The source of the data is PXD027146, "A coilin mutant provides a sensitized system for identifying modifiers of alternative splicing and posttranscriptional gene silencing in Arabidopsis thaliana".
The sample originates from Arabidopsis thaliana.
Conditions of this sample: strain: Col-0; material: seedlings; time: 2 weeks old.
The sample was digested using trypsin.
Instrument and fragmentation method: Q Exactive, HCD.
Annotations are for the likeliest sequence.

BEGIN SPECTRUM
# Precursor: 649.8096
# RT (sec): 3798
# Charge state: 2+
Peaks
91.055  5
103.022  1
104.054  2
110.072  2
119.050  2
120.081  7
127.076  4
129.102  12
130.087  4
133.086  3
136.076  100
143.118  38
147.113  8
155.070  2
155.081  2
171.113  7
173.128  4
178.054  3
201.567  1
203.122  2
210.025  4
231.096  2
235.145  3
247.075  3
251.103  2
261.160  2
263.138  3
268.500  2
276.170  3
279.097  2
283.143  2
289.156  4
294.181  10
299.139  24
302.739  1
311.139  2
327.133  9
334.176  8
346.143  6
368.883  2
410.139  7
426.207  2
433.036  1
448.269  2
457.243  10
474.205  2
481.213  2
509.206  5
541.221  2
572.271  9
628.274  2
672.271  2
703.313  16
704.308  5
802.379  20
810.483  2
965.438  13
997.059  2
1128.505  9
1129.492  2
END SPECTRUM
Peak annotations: 147.113 (y1); 294.181 (y2); 457.243 (y3); 572.271 (y4); 703.313 (y5); 802.379 (y6); 965.438 (y7); 1128.505 (y8); 171.113 (b2); 334.176 (b3); 129.102 (y1-H2O); 130.087 (y1-NH3); 276.170 (y2-H2O); 143.118 (a2); 235.145 (internal YV-CO); 247.075 (internal MD); 251.103 (internal DY-CO); 263.138 (internal YV); 279.097 (internal DY); 283.143 (internal YF-CO); 299.139 (internal YY-CO); 311.139 (internal YF); 327.133 (internal YY); 346.143 (internal VMD); 410.139 (internal MDY); 509.206 (internal YVMD); 104.054 (Imm-M); 120.081 (Imm-F); 136.076 (Imm-Y)
Peptide matches: {"GIYYVMDYFK": 0.99}
Mods: none
Error: -0.5 ppm
Matched intensity: 83%
Bond coverage: 8 of 9
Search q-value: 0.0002
Measured neutral mass: 1297.605 Da